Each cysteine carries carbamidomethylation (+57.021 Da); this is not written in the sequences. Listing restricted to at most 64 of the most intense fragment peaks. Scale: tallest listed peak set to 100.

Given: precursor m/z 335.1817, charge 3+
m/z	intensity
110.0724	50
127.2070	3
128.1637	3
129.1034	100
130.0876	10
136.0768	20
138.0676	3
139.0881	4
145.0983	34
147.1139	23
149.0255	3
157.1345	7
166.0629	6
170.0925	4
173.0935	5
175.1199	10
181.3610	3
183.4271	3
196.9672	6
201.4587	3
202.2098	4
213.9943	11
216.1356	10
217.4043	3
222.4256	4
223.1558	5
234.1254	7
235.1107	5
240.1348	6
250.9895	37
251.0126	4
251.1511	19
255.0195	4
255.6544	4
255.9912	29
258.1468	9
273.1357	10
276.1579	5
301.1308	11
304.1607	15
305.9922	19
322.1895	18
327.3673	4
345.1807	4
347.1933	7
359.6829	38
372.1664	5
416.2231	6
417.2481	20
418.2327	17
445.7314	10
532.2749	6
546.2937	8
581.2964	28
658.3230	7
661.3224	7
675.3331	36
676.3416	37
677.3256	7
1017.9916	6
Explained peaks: 147.11 [y1 +K]; 276.16 [y2 +E]; 347.19 [y3 +A]; 418.23 [y4 +A]; 581.30 [y5 +Y]; 359.68 [y6++ +H]; 416.22 [y7++ +L]; 173.09 [b2 +TA]; 129.10 [y1-H2O]; 130.09 [y1-NH3]; 258.15 [y2-H2O]; 145.10 [a2]; 322.19 [int(ALH)]; 372.17 [int(HYA)]; 110.07 [imm. H]; 136.08 [imm. Y]
Sequence: TALHYAAEK (confidence 99%)
Chemical formula: C45H70N12O14; Theoretical neutral mass: 1002.5134 Da; Species: Homo sapiens

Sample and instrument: Organism of origin: Homo sapiens. Digestion of the proteins employed trypsin. The data were collected using HCD fragmentation.